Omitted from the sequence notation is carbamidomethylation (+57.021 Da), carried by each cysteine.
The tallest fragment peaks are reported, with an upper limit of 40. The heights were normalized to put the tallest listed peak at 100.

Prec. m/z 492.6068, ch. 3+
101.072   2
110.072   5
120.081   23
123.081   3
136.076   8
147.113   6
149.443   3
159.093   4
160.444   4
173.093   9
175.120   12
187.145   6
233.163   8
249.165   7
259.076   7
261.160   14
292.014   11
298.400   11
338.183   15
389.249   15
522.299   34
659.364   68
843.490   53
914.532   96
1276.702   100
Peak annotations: y1 +R (175.120) | y4 +SIF (522.299) | y5 +H (659.364) | y7 +AL (843.490) | y8 +A (914.532) | b2 +TA (173.093) | FL internal (261.160) | LHS internal (338.183) | imm H (110.072) | imm F (120.081)
Best match: TAEFLAALHSIFR
How sure: very strong
Mods: none
Formula: C69H106N18O18
Monoisotopic mass: 1474.7932 Da
From protein: HEAT repeat-containing protein (BN1205_024070, B9PGR6)
Species: Toxoplasma gondii
Residues the ladder does not order: T1-A2, E3-L5, A7-L8, S10-F12

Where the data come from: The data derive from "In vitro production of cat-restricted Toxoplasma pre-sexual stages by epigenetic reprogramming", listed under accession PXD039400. Species listed for the study: Homo sapiens and Toxoplasma gondii RH. The protease used was trypsin. The instrument was Q Exactive HF.